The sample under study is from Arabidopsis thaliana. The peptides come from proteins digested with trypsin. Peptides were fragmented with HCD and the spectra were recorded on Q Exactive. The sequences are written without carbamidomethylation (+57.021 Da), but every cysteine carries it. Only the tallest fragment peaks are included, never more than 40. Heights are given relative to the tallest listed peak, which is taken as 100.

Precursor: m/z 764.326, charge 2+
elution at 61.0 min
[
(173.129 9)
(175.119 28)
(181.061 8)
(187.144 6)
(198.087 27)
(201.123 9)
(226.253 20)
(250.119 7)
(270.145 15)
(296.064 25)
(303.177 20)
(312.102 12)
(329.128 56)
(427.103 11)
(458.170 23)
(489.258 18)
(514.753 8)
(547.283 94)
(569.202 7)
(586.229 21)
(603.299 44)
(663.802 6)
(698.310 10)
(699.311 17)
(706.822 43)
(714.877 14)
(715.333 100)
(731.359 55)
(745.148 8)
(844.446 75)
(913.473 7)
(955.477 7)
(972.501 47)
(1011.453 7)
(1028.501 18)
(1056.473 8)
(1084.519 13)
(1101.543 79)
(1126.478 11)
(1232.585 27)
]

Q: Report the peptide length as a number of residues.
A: 11 residues.

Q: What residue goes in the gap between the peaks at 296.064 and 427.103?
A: The step is 131.039; methionine (M) has residue mass 131.040 and matches it.

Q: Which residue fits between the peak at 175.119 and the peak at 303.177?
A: It works out to 128.058, which fits glutamine (Q) (residue mass 128.059).

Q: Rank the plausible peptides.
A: S(+79.97)QMEQLQNWQR
Conf.: near certain

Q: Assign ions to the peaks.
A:
mz,ion
175.119,y1
303.177,y2
489.258,y3
603.299,y4
731.359,y5
844.446,y6
972.501,y7
1101.543,y8
1232.585,y9
296.064,b2
427.103,b3
955.477,y7-NH3
1084.519,y8-NH3
198.087,b2-H3PO4
329.128,b3-H3PO4
458.170,b4-H3PO4
586.229,b5-H3PO4
699.311,b6-H3PO4
715.333,precursor-H3PO4++